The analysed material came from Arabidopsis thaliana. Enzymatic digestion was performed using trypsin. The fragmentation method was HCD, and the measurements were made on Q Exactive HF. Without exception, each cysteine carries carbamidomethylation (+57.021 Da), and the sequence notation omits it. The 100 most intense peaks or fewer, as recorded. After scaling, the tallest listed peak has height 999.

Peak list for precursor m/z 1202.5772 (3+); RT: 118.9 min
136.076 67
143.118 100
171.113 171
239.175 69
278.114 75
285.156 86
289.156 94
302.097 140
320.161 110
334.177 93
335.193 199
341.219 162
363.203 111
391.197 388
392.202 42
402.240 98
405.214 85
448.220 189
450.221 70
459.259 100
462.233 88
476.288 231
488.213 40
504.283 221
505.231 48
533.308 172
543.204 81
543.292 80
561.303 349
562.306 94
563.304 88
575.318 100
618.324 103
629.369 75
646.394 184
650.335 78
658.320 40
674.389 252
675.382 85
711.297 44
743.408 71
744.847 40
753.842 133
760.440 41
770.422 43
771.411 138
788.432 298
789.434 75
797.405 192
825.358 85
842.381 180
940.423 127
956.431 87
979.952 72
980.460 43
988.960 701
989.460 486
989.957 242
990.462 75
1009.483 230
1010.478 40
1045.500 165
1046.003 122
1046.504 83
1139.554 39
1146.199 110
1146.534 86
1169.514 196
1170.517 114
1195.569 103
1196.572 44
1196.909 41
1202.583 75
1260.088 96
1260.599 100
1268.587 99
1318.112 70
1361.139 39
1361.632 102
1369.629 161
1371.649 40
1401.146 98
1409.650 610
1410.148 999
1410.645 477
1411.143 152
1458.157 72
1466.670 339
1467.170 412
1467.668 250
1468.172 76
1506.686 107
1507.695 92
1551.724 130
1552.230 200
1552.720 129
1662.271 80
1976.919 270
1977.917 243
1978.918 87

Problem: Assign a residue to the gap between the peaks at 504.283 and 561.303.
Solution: It works out to 57.020, which fits glycine (G) (residue mass 57.021).

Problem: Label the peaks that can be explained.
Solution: 136.076 = imm(Y) | 143.118 = a2 | 171.113 = b2 | 278.114 = int. GYG | 285.156 = int. GIN | 334.177 = int. IGY | 335.193 = y3 | 341.219 = b4 | 391.197 = int. IGYG | 392.202 = int. IGYG isotope | 405.214 = int. AIGY | 448.220 = int. YGIN | 450.221 = y4 | 476.288 = a5 | 504.283 = b5 | 533.308 = a6 | 543.204 = int. PSDEN | 543.292 = b6-H2O | 561.303 = b6 | 562.306 = b6 isotope | 646.394 = a7 | 650.335 = y6 | 674.389 = b7 | 744.847 = y13-H2O++ | 753.842 = y13++ | 760.440 = a8 | 770.422 = b8-H2O | 771.411 = b8-NH3 | 788.432 = b8 | 789.434 = b8 isotope | 797.405 = y7 | 940.423 = y16++ | 979.952 = y17-H2O++ | 980.460 = y17-H2O++ isotope | 988.960 = y17++ | 989.460 = y17++ isotope | 989.957 = y17++ 2nd isotope | 990.462 = y17++ 3rd isotope | 1009.483 = y9 | 1010.478 = y9 isotope | 1045.500 = y18++ | 1046.003 = y18++ isotope | 1046.504 = y18++ 2nd isotope | 1169.514 = y10 | 1170.517 = y10 isotope | 1195.569 = y21++ | 1202.583 = prec+++ | 1260.088 = y22++ | 1260.599 = y22++ isotope | 1268.587 = y11 | 1361.139 = y24++ | 1361.632 = y24++ isotope | 1369.629 = y12 | 1401.146 = y25-NH3++ | 1409.650 = y25++ | 1410.148 = y25++ isotope | 1410.645 = y25++ 2nd isotope | 1411.143 = y25++ 3rd isotope | 1458.157 = y26-NH3++ | 1466.670 = y26++ | 1467.170 = y26++ isotope | 1467.668 = y26++ 2nd isotope | 1468.172 = y26++ 3rd isotope | 1506.686 = y13 | 1507.695 = y13 isotope | 1551.724 = y28++ | 1552.230 = y28++ isotope | 1552.720 = y28++ 2nd isotope | 1976.919 = y17 | 1977.917 = y17 isotope | 1978.918 = y17 2nd isotope

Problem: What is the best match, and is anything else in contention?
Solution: VAIGYGINPSDENSVIPEMIHTVCPDFSLDTSK [secure]

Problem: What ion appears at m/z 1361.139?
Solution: The annotation at m/z 1361.139 is y24++, which stands for the last 24 residues (SDENSVIPEMIHTVCPDFSLDTSK), charge 2+.

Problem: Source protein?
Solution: Transposase-like protein (Q9LUU2), residues 34 to 66 (other genes whose proteins hold it: 1).

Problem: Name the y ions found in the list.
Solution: y3, y4, y6, y7, y9, y10, y11, y12, y13, y16, y17, y18, y21, y22, y24, y25, y26 and y28.

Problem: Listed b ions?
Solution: b2, b4, b5, b6, b7 and b8.